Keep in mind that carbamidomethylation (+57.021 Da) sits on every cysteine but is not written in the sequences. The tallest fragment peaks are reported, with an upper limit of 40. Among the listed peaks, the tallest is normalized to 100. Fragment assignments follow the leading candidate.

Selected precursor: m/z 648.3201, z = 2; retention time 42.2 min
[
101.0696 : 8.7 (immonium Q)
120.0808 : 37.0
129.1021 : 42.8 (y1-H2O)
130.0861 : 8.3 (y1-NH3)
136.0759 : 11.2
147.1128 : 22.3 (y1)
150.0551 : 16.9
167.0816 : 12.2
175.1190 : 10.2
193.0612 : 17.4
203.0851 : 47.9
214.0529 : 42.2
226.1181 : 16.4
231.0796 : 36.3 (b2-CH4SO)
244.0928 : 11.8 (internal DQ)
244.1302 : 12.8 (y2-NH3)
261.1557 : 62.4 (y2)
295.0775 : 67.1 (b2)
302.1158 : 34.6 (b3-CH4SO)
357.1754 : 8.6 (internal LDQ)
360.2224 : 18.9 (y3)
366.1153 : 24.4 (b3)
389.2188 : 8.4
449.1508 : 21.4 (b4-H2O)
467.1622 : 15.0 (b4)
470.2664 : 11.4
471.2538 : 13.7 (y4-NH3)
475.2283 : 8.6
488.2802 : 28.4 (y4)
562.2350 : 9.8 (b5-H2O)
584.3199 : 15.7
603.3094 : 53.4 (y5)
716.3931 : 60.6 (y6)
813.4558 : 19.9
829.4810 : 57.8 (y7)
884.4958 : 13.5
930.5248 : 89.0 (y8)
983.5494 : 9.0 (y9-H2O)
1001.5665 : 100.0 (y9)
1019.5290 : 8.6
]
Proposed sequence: M[Oxidation]M[Oxidation]ATLLDQVNK
Confidence: firm, 99%
Mods: oxidation on M1 and oxidation on M2
Calculated monoisotopic mass: 1294.6261 Da
Precursor mass error: -0.4 ppm
Matched intensity: 73%
Bond coverage: 9 of 10
Protein match: Hsp90 chaperone protein kinase-targeting subunit (SMACR_01906, A0A8S8ZTC9)
Position in protein: 127-137
Taxon: Sordaria macrospora
Measured neutral mass: 1294.626 Da

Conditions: Organism(s): Sordaria macrospora. Sample details: strain: R19027 (wild type); genotype: wild type; genome: PRJNA391581; material: mycelium; time: 7 days; medium: BMM liquid medium; method: trypsin digestion, pH 8. The protein sample was treated with trypsin for digestion.